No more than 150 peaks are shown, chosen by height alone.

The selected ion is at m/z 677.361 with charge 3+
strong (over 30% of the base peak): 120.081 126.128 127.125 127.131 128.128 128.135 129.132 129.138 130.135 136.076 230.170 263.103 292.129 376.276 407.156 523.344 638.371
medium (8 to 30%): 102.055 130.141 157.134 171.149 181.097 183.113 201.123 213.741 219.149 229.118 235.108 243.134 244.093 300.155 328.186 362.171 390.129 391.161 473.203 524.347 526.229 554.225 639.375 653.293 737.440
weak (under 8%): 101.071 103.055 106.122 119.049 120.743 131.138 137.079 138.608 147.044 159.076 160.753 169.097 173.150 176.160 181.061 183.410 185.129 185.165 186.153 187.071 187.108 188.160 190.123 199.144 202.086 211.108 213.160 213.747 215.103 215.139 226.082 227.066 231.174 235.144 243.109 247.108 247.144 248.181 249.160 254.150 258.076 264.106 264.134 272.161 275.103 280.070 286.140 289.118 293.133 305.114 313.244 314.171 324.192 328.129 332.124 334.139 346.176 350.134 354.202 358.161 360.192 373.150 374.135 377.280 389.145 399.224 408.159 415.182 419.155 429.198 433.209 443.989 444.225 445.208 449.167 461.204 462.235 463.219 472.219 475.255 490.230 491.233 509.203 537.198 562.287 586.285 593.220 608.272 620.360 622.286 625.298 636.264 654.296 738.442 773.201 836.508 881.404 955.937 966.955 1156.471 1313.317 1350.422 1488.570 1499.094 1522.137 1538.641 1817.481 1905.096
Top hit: YQDFVIDALEVVDFK(+229.16) - 99%
Modifications: a TMT 6/10/11-plex tag on K15
Elemental formula: C93[13C]4H145N18[15N]O28
Calculated monoisotopic mass: 2029.0611 Da
Bonds covered: 10 of 14
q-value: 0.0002
Observed mass: 2029.061 Da
Order not fixed by the main ion series: Y1-Q2, I6-D7, A8-E10
Identified fragments:
- imm. Q, 101.071
- imm. E, 102.055
- imm. F, 120.081
- reporter ion, 126.128
- reporter ion, 127.125
- reporter ion, 127.131
- reporter ion, 128.128
- reporter ion, 128.135
- reporter ion, 129.132
- reporter ion, 129.138
- reporter ion, 130.135
- reporter ion, 130.141
- reporter ion, 131.138
- imm. Y, 136.076
- imm. Y isotope, 137.079
- internal-AL-CO, 157.134
- internal-DA-CO, 159.076
- internal-VV-CO, 171.149
- internal-AL, 185.129
- internal-VI-CO, 185.165
- internal-DA, 187.071
- internal-VD-CO, 187.108
- internal-VV, 199.144
- internal-ID-CO, 201.123
- internal-VI, 213.160
- internal-VD, 215.103
- internal-LE-CO, 215.139
- internal-FV-CO, 219.149
- internal-ID, 229.118
- cleaved tag, 230.170
- cleaved tag isotope, 231.174
- internal-DF-CO, 235.108
- internal-LE, 243.134
- internal-QD, 244.093
- internal-FV, 247.144
- internal-DF, 263.103
- internal-DF isotope, 264.106
- a2, 264.134
- b2-NH3, 275.103
- b2, 292.129
- b2 isotope, 293.133
- internal-IDA, 300.155
- internal-ALE, 314.171
- internal-VID, 328.186
- internal-DFV, 362.171
- y1, 376.276
- y1 isotope, 377.280
- b3-H2O, 389.145
- b3-NH3, 390.129
- internal-QDF, 391.161
- internal-VIDA, 399.224
- b3, 407.156
- b3 isotope, 408.159
- internal-DALE, 429.198
- internal-DFVI, 475.255
- internal-QDFV, 490.230
- internal-QDFV isotope, 491.233
- y2, 523.344
- y2 isotope, 524.347
- a4, 526.229
- b4-NH3, 537.198
- b4, 554.225
- y3-H2O, 620.360
- a5, 625.298
- b5-NH3, 636.264
- y3, 638.371
- y3 isotope, 639.375
- b5, 653.293
- b5 isotope, 654.296
- y4, 737.440
- y4 isotope, 738.442
- y5, 836.508
- b7, 881.404

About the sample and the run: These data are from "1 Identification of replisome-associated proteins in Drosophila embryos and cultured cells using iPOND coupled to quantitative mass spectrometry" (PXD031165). Sample from Drosophila melanogaster. Conditions of this sample: material: whole embryos; time: 3-5 h after egg laying (post-MZT); extract: iPOND streptavidin pull-down of EdU-labelled nascent chromatin; multiplexed conditions: EdU pulse and thymidine chase replicates. The enzyme used for digestion was trypsin. Fragmentation method: HCD.